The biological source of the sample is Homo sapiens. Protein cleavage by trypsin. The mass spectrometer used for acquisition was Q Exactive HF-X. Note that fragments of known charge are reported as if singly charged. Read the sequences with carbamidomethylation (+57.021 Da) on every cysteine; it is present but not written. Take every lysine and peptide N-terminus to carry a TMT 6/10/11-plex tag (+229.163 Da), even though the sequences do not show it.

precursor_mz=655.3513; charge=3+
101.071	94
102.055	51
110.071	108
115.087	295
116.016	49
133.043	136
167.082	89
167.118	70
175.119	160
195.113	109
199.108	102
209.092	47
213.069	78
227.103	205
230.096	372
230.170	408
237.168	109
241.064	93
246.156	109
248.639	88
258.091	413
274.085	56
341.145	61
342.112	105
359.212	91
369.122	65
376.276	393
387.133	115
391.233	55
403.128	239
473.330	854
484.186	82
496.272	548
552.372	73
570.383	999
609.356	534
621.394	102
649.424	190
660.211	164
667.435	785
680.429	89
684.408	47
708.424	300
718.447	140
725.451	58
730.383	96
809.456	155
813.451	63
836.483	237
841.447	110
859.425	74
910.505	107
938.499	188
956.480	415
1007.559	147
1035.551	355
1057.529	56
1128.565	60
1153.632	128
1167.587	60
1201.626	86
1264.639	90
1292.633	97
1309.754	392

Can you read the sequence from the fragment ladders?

With a charge of 3+, the precursor at m/z 655.3513 amounts to 1963.032 Da as a neutral molecule.

y ions read from the C-terminal end; the starting point is water plus a proton (19.018):
y1 175.119: +156.101 = R
y2 246.156: +71.037 = A
y 730.383: +484.227 = an unassigned stretch
y 859.425: +129.042 = E
y 956.480: +97.055 = P
y 1057.529: +101.049 = T
y 1128.565: +71.036 = A
From the final y ion to the full peptide (MH+): 835.47 = an unassigned stretch

Here is the b series, read from the N-terminus and starting from a proton (1.007):
b1 359.212: +358.205 = E with the terminal +229.16
b2 496.272: +137.060 = H
b3 609.356: +113.084 = L/I
b4 708.424: +99.068 = V
b5 836.483: +128.059 = Q

These singly charged ions give only part of the sequence: EHLVQATPE<gap 484.227>AR. I and L are not distinguished.

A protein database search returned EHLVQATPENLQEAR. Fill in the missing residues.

484.227 Da is NLQE, whose residues add up to 484.228.
Its calculated mass is 1963.033 Da, and the precursor gives 1963.032.

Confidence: 99%
Interpreted peaks:
- imm Q, 101.071
- imm E, 102.055
- imm H, 110.071
- y1, 175.119
- cleaved tag, 230.170
- y2, 246.156
- b2 2+, 248.639
- int(PEN), 341.145
- b1, 359.212
- b2, 496.272
- b3, 609.356
- a4, 680.429
- b4, 708.424
- y6, 730.383
- b5, 836.483
- y7, 859.425
- y8, 956.480
- y9, 1057.529
- y10, 1128.565